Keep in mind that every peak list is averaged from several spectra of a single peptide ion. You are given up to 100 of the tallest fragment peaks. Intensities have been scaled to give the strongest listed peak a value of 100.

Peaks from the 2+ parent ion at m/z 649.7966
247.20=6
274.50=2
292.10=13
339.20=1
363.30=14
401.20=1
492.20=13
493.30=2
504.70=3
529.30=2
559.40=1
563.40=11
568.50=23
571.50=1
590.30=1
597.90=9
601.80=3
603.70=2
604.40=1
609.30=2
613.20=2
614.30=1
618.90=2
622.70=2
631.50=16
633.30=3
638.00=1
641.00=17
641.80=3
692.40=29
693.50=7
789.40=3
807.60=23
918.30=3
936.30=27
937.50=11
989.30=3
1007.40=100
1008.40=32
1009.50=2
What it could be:
1. YKAEDEAETSR 99%
Modified residues: none | Chemical formula: C53H83N15O23 | Intensity explained: 78% | Protein's organism: Schizosaccharomyces pombe
Fragment matches: 563.40 = y5+, 692.40 = y6+, 1007.40 = y9+, 568.50 = y10++, 292.10 = b2+, 989.30 = y9-H2O+, 363.30 = y3+ or b3+, 492.20 = y4+ or b4+, 807.60 = y7+ or b7+, 936.30 = y8+ or b8+, 641.00 = prec-H2O++, 693.50 = y6+ iso1, 1008.40 = y9+ iso1

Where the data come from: The sample material stems from Schizosaccharomyces pombe. The fragmentation method was CID. The fragment scans are low resolution (about ±0.5 m/z).